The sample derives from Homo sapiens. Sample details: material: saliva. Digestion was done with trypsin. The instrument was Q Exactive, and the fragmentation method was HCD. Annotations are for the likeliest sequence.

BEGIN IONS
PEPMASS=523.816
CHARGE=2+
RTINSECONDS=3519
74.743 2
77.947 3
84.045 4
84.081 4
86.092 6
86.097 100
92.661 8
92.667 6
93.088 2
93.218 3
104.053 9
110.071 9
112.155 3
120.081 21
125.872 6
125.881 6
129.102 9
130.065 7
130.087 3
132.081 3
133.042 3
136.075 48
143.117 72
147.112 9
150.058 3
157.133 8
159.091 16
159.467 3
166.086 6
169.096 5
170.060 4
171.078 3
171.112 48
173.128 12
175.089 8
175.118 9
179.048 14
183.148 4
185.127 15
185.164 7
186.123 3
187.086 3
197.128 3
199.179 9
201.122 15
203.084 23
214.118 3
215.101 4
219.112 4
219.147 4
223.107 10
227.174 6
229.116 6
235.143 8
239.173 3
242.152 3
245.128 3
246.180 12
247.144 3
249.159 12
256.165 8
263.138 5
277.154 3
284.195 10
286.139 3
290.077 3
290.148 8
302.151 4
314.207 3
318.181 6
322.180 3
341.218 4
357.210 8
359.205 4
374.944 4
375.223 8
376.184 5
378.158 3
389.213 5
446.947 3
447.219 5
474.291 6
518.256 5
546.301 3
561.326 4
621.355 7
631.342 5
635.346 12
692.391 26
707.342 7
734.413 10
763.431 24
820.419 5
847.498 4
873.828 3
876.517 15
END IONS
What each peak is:
147.11  y1 +K
246.18  y2 +V
375.22  y3 +E
474.29  y4 +V
621.36  y5 +F
692.39  y6 +A
763.43  y7 +A
876.52  y8 +L
171.11  b2 +AV
284.20  b3 +L
129.10  y1-H2O
130.09  y1-NH3
357.21  y3-H2O
143.12  a2
157.13  internal LA-CO
185.13  internal LA
201.12  internal VE-CO
219.11  internal AF
219.15  internal FV-CO
229.12  internal VE
247.14  internal FV
256.17  internal LAA
290.15  internal AAF
318.18  internal AFV
376.18  internal FVE
389.21  internal AAFV
447.22  internal AFVE
84.05  E-H2O immonium
84.08  K-NH3 immonium
86.10  L/I immonium
120.08  F immonium
Suggested sequence: AVLAAFVEVK (confident)
Calculated monoisotopic mass: 1045.6172 Da
Backbone bonds with an ion: 8 of 9
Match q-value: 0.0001
Protein's organism: Homo sapiens
Specificity: one end was not made by the enzyme
Residues whose order the peaks leave open: A1-V2